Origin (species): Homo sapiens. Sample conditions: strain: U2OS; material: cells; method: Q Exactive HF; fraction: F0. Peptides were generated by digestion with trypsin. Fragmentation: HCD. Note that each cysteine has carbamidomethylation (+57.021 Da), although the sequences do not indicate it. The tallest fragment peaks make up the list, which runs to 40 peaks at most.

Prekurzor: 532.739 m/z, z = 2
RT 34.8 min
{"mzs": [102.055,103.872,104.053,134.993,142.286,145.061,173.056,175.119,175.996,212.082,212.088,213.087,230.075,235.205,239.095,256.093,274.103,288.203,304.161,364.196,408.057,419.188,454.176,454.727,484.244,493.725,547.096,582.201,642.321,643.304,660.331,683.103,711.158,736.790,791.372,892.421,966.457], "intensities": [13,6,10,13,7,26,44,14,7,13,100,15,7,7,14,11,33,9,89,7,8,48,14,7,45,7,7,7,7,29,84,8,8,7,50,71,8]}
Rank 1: [+43.0058]-ETMQIDER (confidence 99%)
Mods: carbamylation on the N-terminus; Elemental formula: C41H69N13O18S; Backbone bonds with an ion: 6 of 7; Protein: Pre-mRNA-splicing factor SLU7 (SLU7, O95391); Residues: 541-548; Neutral mass: 1063.463 Da
Assignments: immonium E = 102.055, immonium M = 104.053, a1 = 145.061, b1 = 173.056, y1 = 175.119, b2-H2O = 256.093, b2 = 274.103, y2 = 304.161, y3 = 419.188, y5-H2O = 642.321, y5-NH3 = 643.304, y5 = 660.331, y6 = 791.372, y7 = 892.421